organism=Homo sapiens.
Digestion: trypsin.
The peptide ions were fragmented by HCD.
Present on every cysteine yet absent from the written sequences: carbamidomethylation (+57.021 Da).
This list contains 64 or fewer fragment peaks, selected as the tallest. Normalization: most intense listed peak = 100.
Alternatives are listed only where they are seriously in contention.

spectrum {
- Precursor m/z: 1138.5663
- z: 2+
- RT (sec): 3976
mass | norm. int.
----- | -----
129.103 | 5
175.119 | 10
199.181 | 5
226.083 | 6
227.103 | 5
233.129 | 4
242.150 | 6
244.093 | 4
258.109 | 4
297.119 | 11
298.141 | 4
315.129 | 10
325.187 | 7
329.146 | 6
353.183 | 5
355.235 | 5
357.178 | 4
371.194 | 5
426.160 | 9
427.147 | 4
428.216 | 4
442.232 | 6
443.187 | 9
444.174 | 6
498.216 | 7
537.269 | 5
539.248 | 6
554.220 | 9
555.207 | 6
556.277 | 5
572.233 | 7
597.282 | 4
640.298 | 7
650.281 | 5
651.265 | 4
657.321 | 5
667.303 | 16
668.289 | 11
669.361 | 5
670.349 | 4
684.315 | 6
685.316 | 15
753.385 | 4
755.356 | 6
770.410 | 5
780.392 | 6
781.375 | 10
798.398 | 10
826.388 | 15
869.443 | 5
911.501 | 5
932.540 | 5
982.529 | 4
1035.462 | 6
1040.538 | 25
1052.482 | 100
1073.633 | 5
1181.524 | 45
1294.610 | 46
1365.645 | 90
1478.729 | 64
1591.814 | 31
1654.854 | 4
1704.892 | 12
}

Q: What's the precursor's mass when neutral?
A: 2275.118 Da, obtained as 2 × (m/z − 1.00728).

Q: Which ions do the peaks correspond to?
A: y9 1052.482 | y12 1365.645 | y13 1478.729 | y11 1294.610 | y10 1181.524 | y14 1591.814 | b6-H2O 667.303 | y7 826.388 | b6 685.316 | y15 1704.892 | b3-H2O 297.119 | b6-NH3 668.289 | b7 798.398 | y1 175.119 | b7-NH3 781.375 | b3 315.129 | b5-H2O 554.220 | b4-H2O 426.160 | int NAEQ 443.187 | b5 572.233 | y3 498.216 | b5-NH3 555.207 | int AEQ 329.146 | y5 684.315 | b7-H2O 780.392 | y9-NH3 1035.462 | y6 755.356 | b2-H2O 226.083 | b4 444.174 | int QL 242.150 | int AEQL 442.232 | int EQL 371.194 | int EQL-H2O 353.183 | int EP 227.103 | int QLL 355.235 | a7 770.410 | a6 657.321 | b2 244.093 | int PEA 298.141 | y4 597.282 | int EQ 258.109 | b9 982.529 | b4-NH3 427.147

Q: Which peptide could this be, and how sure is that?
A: ENAEQLLIALEPEAASVYCR
Posterior probability: 0.99

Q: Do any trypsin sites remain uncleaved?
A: No missed sites.

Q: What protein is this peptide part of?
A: Heat shock 70 kDa protein 12B (HSPA12B, Q96MM6), residues 232 to 251.

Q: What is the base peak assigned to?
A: m/z 1052.482, ion y9, the last 9 residues (PEAASVYCR), charge 1+.